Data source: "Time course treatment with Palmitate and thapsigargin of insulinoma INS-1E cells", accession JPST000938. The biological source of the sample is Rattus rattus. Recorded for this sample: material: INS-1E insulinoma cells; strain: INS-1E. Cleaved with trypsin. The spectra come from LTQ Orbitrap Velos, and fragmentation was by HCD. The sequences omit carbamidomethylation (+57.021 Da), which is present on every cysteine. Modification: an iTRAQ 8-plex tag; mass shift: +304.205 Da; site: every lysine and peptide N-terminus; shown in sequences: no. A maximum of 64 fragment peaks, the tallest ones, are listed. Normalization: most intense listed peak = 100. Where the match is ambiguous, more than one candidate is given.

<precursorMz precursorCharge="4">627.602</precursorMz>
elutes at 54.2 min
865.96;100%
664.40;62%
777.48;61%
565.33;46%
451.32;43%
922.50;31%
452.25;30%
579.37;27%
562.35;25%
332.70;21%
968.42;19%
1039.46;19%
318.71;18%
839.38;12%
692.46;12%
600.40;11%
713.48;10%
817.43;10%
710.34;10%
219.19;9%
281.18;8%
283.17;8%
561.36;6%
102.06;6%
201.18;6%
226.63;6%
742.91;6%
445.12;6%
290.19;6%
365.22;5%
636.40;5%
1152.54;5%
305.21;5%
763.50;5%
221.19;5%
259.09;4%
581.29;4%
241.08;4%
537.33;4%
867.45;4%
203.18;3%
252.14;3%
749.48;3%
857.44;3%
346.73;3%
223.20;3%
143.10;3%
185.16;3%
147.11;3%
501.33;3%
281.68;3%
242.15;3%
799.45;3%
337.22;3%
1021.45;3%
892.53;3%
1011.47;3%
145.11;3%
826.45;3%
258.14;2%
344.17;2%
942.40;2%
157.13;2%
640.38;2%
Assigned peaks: 102.06 = imm. E, 241.08 = int EE-18, 242.15 = int LQ, 252.14 = int PPG, 258.14 = int GLS, 259.09 = int EE, 281.68 = y2-17^2+, 290.19 = y2^2+, 305.21 = cleaved tag, 346.73 = y3^2+, 365.22 = int IPPG, 451.32 = y1, 452.25 = b1, 501.33 = b2-64, 537.33 = a2, 561.36 = y2-18, 562.35 = y2-17, 565.33 = b2, 579.37 = y2, 581.29 = int PPGLSE, 600.40 = b3-64, 636.40 = a3, 664.40 = b3, 692.46 = y3, 713.48 = b4-64, 749.48 = a4, 763.50 = y4, 777.48 = b4, 817.43 = y12^2+, 857.44 = y13-17^2+, 865.96 = y13^2+, 892.53 = y5, 922.50 = y14^2+
ID: M[Oxidation]LVIPPGLSEEEEALQK (prob. 0.99)
Elemental formula: C97[13C]14H187N25[15N]2O35S
Calculated monoisotopic mass: 2506.3814 Da
Intensity explained: 73%
Order taken from the database: P6-E12